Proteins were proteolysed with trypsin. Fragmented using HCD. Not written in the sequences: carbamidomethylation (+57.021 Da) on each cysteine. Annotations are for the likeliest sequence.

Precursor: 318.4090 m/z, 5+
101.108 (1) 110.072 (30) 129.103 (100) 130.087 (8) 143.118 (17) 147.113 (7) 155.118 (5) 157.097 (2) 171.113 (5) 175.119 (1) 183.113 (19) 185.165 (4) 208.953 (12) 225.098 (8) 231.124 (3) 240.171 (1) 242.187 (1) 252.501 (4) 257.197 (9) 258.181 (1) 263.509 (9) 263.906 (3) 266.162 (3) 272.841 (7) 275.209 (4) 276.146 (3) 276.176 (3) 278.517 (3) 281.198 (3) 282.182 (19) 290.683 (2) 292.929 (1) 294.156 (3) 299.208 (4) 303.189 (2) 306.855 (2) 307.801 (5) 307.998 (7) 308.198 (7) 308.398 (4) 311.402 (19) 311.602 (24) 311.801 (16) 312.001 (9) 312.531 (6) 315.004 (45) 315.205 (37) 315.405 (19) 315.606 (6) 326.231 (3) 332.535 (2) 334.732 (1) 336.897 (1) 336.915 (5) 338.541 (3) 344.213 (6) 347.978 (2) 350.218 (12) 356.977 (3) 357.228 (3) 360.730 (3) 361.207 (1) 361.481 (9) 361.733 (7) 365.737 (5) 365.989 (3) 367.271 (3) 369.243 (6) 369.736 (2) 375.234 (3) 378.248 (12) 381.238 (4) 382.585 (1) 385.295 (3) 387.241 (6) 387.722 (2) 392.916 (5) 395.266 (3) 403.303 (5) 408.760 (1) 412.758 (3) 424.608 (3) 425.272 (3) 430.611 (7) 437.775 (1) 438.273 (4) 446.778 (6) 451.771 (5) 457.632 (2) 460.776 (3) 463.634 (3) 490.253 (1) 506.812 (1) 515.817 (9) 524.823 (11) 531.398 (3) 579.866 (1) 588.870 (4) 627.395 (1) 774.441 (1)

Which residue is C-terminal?
K = lysine.

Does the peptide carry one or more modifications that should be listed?
No, none.

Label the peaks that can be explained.
101.108 → a1
110.072 → H immonium
129.103 → y1-H2O
130.087 → y1-NH3
147.113 → y1
183.113 → b2-NH3
252.501 → y6+++
257.197 → y2-H2O
258.181 → y2-NH3
275.209 → y2
278.517 → b8+++
281.198 → b3-H2O
282.182 → b3-NH3
294.156 → GVH internal
299.208 → b3
315.004 → prec-NH3^5
315.205 → prec-NH3^5 13C
315.405 → prec-NH3^5 13C2
315.606 → prec-NH3^5 13C3
334.732 → y5++
350.218 → y9+++
369.243 → y6-H2O++
369.736 → y6-NH3++
378.248 → y6++
385.295 → y3-H2O
392.916 → y10+++
395.266 → b4-NH3
403.303 → y3
408.760 → b8-NH3++
430.611 → y11+++
437.775 → y7-H2O++
446.778 → y7++
463.634 → y12+++
490.253 → HSHK internal
515.817 → y9-H2O++
524.823 → y9++
531.398 → y4
579.866 → y10-H2O++
588.870 → y10++

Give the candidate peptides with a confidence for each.
KAVLKGVHSHKKKK [99%]

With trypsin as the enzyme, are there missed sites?
5: after K1, K5, K11, K12 and K13.

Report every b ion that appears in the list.
b3 and b8.

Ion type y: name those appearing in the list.
y1, y2, y3, y4, y5, y6, y7, y9, y10, y11 and y12.